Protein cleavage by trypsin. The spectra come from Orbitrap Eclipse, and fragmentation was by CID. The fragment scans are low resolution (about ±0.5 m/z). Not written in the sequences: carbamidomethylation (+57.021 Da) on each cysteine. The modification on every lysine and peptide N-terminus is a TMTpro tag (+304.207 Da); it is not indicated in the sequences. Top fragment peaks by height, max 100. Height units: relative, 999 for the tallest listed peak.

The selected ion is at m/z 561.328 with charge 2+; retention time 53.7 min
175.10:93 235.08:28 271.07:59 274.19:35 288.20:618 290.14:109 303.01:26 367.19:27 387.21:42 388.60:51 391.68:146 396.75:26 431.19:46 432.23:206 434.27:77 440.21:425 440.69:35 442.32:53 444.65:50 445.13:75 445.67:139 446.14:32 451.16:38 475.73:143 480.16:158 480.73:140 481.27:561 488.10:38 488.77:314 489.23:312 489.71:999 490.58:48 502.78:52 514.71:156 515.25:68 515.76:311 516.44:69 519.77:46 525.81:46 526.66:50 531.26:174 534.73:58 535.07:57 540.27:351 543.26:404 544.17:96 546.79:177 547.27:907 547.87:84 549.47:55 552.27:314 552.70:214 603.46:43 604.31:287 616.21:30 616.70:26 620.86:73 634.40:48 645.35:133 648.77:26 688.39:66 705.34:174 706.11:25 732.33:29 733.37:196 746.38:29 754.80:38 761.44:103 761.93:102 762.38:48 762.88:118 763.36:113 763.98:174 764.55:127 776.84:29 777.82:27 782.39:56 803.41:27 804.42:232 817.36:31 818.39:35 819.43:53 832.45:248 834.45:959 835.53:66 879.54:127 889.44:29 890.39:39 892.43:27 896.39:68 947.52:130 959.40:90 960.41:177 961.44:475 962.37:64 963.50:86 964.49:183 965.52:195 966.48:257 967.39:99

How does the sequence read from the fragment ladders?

In neutral form, the 2+ precursor at m/z 561.328 has a mass of 1120.641 Da.

y series, reading in from the C-terminus, initial value water plus a proton (19.018):
y1 175.10: +156.08 = R
y2 288.20: +113.10 = L/I
y? 688.39: +400.19 = a stretch that the mass alone does not identify
From the final y ion to the whole peptide (MH+): 433.26 = E with the terminal +304.21

Reading the b ions from the N-terminus, with a proton (1.007) as the start:
b1 434.27: +433.26 = E with the terminal +304.21
b2 547.27: +113.00 = L/I
b3 634.40: +87.13 = S
b4 763.36: +128.96 = E
b5 834.45: +71.09 = A
b6 947.52: +113.07 = L/I
The whole peptide (MH+ - H2O) lies 156.12 above the last b ion, matching R

ELSEALR, calculated mass 1120.641 Da, is the peptide that was matched. Telling L from I takes more than these masses.

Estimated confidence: fairly confident, 85%
Close rivals: ESIAELR (doubtful, 5%)
Peak labels (best match): y1 at 175.10 | y2 at 288.20 | b1 at 434.27 | b2 at 547.27 | precursor-H2O++ at 552.27 | b3 at 634.40 | y6 at 688.39 | b4 at 763.36 | b5 at 834.45 | b5 isotope at 835.53 | b6 at 947.52